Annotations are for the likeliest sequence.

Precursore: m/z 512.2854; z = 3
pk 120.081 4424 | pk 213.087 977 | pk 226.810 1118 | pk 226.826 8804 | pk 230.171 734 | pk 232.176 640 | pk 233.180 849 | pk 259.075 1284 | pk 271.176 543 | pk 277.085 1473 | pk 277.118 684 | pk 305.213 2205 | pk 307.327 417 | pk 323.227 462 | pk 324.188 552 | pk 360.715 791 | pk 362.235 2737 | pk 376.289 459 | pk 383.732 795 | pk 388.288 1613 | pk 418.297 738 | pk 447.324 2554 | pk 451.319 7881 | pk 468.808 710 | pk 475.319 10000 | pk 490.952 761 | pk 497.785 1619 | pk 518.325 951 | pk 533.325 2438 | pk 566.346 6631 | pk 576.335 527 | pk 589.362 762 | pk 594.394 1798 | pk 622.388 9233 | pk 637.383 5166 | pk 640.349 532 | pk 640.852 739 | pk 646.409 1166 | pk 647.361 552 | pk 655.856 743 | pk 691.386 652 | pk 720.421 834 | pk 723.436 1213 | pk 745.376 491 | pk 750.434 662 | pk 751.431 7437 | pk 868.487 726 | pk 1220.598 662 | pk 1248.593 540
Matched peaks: [(451.319, "y1"), (566.346, "y2"), (637.383, "y3"), (362.235, "b1"), (475.319, "b2"), (622.388, "b3"), (751.431, "b4"), (720.421, "y4-CH4SO"), (447.324, "a2"), (594.394, "a3"), (723.436, "a4"), (490.952, "precursor-CH4SO+++"), (259.075, "EM[+15.9949]-H2O internal"), (277.085, "EM[+15.9949] internal"), (277.118, "FE internal"), (120.081, "imm. F"), (305.213, "intact tag")]
Top candidate: [+304.2071]-GLFEM[+15.9949]ADK[+304.2071] (99%)
Modified residues: a TMTpro tag on the N-terminus, oxidation on M5 and a TMTpro tag on K8; Calculated mass: 1533.8358 Da; Mass error: -0.9 ppm; Cleavages seen: 7 of 7; Species: Bdellovibrio bacteriovorus; Observed mass: 1533.834 Da

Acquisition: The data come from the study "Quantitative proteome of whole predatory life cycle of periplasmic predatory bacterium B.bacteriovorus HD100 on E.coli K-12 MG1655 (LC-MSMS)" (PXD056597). The material is from Bdellovibrio bacteriovorus HD100. The sample was digested using trypsin. MS instrument: Orbitrap Fusion Lumos.